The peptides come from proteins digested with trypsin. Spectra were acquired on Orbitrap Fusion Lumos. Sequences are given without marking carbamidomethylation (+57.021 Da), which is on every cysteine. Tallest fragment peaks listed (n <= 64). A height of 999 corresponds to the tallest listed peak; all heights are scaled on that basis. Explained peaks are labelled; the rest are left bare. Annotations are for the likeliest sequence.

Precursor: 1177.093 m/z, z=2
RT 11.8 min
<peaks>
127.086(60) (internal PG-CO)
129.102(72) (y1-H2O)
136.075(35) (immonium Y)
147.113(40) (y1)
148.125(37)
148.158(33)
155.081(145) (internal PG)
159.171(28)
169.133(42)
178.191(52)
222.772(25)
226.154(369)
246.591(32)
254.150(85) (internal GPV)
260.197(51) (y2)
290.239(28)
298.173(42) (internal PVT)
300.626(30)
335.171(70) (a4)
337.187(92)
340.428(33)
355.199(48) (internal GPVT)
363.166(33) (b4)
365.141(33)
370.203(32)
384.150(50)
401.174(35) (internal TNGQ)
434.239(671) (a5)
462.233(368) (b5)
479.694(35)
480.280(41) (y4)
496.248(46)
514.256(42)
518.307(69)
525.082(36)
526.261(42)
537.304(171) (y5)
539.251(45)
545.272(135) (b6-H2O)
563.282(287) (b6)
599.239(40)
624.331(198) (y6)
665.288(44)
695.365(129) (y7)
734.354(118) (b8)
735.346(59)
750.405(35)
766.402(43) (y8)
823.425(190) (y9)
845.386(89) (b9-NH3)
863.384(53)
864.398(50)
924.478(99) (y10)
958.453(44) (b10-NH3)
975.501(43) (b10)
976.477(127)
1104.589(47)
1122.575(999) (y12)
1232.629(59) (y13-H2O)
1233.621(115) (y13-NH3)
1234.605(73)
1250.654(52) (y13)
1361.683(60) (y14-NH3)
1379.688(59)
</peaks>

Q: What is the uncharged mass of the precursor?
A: Neutral mass: 2352.171 Da; formula: (m/z − 1.00728) × 2.

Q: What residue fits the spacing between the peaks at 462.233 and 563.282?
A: Observed difference: 101.049. Matching residue: threonine (T). Residue mass: 101.048.

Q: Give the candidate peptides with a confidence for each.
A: (pyro)-QPGPVTNGQLQQPTTGAASGGYIK
How sure: 99%

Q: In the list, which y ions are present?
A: y1, y2, y4, y5, y6, y7, y8, y9, y10, y12 and y13.

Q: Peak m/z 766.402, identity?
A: The signal at m/z 766.402 is annotated y8: the last 8 residues (AASGGYIK), charge 1+.

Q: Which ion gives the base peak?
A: That's y12 at m/z 1122.575, in other words the last 12 residues (PTTGAASGGYIK), charge 1+.

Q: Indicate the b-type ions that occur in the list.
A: b4, b5, b6, b8 and b10.